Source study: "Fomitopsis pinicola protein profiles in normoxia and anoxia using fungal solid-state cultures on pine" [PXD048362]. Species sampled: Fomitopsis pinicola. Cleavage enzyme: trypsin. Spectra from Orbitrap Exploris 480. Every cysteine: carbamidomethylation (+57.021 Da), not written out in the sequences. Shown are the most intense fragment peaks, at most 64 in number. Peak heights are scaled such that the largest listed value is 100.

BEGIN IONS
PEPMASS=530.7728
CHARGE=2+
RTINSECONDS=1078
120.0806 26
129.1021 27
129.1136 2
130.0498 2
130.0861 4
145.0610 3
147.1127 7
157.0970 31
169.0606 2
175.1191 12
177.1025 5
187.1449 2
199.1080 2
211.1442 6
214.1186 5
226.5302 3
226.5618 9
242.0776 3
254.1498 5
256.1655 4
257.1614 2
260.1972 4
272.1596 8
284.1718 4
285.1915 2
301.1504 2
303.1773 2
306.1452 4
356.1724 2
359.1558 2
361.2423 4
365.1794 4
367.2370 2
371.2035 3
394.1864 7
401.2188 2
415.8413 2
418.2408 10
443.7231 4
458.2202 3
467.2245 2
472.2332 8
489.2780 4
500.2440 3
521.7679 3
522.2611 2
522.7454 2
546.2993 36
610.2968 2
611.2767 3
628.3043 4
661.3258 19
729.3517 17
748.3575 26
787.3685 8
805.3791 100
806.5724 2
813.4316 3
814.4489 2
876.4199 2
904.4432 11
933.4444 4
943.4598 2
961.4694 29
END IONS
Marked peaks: a2 (129.1021), immonium R (129.1136), internal GS (145.0610), b2 (157.0970), y1 (175.1191), internal GVG (214.1186), b3 (256.1655), y2-NH3 (257.1614), internal GVGS (301.1504), internal VGSD (359.1558), y9-H2O++ (394.1864), y4-NH3 (401.2188), y4 (418.2408), y10-H2O++ (443.7231), y11-H2O++ (472.2332), y5 (489.2780), p-H2O++ (521.7679), p-NH3++ (522.2611), y6 (546.2993), y7 (661.3258), y8 (748.3575), y9 (805.3791), y10 (904.4432), y11-H2O (943.4598), y11 (961.4694)
Candidate: VGVGSDGAGSVR
Assignment confidence: confident
Modified residues: none
Chemical formula: C42H73N15O17
Mass error: +0.2 ppm
Backbone bonds with an ion: 9 of 11
Neutral mass: 1059.531 Da
Order not fixed by the main ion series: G9-V11